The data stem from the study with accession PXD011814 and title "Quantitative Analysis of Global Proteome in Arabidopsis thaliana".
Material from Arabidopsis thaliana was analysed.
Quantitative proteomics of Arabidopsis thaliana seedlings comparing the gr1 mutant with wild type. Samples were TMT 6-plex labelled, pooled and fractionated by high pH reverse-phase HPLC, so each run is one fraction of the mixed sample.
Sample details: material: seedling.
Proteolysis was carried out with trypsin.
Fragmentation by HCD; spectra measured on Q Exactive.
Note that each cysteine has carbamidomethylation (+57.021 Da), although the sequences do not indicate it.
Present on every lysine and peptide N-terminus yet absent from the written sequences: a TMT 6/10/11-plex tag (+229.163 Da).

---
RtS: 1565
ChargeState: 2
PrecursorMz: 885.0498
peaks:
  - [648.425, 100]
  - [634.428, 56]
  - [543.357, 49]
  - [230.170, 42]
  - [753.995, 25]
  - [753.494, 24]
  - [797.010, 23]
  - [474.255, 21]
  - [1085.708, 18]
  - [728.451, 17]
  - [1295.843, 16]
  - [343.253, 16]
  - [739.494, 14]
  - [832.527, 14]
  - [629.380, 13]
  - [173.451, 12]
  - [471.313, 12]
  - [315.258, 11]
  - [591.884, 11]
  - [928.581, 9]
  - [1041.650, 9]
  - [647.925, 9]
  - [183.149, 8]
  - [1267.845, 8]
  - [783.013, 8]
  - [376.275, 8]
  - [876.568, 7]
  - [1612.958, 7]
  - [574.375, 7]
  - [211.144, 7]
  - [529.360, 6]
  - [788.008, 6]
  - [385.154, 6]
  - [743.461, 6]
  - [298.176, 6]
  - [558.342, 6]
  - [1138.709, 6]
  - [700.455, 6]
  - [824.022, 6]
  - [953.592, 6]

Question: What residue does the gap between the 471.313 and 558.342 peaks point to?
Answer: The residue matching the gap of 87.029 is serine (S), residue mass 87.032.

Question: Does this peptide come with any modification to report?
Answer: Nope.

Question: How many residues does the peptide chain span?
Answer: Residues: 13.

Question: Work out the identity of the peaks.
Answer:
| m/z | ion |
|---|---|
| 183.149 | internal-PI-28 |
| 211.144 | internal-PI |
| 230.170 | whole tag |
| 298.176 | internal-PLS |
| 315.258 | a1 |
| 343.253 | b1 |
| 471.313 | b2 |
| 474.255 | y5 |
| 543.357 | b6^2+ |
| 558.342 | b3 |
| 591.884 | b7^2+ |
| 629.380 | b4 |
| 648.425 | b8^2+ |
| 700.455 | a5 |
| 728.451 | b5 |
| 753.494 | b10^2+ |
| 753.995 | b10^2+ M+1 |
| 788.008 | b11-18^2+ |
| 797.010 | b11^2+ |
| 824.022 | b12-17^2+ |
| 832.527 | b12^2+ |
| 1041.650 | y8 |
| 1085.708 | b6 |
| 1267.845 | a8 |
| 1295.843 | b8 |

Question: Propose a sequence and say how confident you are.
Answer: IQSAVKPIPLSAS 99%

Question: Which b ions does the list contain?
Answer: b1, b2, b3, b4, b5, b6, b7, b8, b10, b11 and b12.

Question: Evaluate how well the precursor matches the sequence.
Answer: theoretical_mz=885.0505; error=-0.8 ppm.

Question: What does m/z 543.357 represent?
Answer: m/z 543.357 corresponds to b6^2+, i.e. the first 6 residues (IQSAVK), charge 2+.